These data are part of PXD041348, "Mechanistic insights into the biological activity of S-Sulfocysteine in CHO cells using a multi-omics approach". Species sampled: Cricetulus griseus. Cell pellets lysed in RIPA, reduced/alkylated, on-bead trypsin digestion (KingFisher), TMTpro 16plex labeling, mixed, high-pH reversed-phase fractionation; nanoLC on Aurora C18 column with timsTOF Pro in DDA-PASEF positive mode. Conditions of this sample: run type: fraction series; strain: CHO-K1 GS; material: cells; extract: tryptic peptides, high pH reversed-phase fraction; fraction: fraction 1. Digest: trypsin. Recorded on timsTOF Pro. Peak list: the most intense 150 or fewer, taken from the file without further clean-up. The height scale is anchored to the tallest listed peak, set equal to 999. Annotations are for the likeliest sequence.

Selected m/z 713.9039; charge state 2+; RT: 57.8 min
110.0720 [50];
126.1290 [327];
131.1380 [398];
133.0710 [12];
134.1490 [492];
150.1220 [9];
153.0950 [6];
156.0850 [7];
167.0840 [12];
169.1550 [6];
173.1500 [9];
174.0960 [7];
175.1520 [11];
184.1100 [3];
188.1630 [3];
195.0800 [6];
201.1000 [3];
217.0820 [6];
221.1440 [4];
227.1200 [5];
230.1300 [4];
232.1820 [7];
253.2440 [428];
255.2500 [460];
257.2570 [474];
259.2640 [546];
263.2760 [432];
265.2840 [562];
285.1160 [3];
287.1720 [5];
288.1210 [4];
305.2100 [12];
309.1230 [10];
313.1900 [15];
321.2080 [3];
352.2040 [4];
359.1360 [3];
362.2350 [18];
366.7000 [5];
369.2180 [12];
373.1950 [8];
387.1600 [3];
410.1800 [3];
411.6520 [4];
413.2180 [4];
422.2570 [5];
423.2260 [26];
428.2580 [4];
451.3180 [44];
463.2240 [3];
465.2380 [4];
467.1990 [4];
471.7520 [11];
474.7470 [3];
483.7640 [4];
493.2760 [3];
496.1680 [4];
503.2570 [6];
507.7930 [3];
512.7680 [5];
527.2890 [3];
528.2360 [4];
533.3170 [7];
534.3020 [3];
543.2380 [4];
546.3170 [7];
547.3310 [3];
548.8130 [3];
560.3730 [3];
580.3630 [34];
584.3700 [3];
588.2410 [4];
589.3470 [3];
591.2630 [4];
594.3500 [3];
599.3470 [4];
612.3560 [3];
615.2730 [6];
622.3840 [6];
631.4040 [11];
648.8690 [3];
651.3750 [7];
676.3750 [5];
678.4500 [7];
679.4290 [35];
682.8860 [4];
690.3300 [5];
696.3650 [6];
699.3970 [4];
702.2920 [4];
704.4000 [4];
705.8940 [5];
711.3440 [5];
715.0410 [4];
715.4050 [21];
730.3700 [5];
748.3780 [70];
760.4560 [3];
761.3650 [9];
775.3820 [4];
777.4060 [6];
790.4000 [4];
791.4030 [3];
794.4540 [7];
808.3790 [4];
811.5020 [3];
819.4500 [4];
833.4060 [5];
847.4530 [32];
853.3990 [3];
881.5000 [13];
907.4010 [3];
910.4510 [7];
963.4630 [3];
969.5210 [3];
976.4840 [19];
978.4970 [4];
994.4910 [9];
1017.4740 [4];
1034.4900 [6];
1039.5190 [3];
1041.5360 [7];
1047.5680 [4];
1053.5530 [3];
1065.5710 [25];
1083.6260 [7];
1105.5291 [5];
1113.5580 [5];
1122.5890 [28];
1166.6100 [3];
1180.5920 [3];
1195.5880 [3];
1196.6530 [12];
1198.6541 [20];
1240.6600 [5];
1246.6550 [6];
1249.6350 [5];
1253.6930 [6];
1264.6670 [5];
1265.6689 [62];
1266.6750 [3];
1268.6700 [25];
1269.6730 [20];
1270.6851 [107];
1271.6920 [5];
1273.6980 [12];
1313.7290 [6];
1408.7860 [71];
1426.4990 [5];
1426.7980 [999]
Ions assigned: 126.1290 tag reporter, 131.1380 tag reporter, 134.1490 tag reporter, 362.2350 b1, 451.3180 y1, 546.3170 b3, 580.3630 y2, 679.4290 y3, 730.3700 b5-H2O, 748.3780 b5, 794.4540 y4, 819.4500 a6, 847.4530 b6, 976.4840 b7, 1047.5680 y7-H2O, 1065.5710 y7, 1426.7980 p
Likeliest peptide: [+304.2071]-GPSSDVEK[+304.2071]
Reliability: 90%
Modifications: a TMTpro tag on the N-terminus and a TMTpro tag on K8
Chemical formula: C49[13C]14H105N11[15N]4O21
Mass error: -2.0 ppm
Matched intensity: 39%
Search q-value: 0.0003
Protein match: Vigilin (Hdlbp, G3H4V0)
Location: 704-711
Organism: Cricetulus griseus
Neutral mass: 1425.793 Da
Order not shown by the fragments: P2-S3